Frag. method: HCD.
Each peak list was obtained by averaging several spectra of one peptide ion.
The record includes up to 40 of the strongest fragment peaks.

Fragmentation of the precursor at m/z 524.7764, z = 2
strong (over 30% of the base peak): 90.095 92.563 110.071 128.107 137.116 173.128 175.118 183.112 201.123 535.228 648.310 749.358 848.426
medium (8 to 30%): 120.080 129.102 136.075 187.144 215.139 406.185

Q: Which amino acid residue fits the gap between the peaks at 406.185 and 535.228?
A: For a gap of 129.043, the match is glutamate (E), with residue mass 129.043.

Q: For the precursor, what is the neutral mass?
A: The value is 1047.538 Da, the product of (m/z − 1.00728) and 2.

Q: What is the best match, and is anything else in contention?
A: VTVTLECQR - secure

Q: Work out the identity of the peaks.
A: 173.128 [a2], 749.358 [y6], 183.112 [b2-H2O], 848.426 [y7], 648.310 [y5], 201.123 [b2], 535.228 [y4], 175.118 [y1], 406.185 [y3], 187.144 [internal TL-CO], 215.139 [internal TL]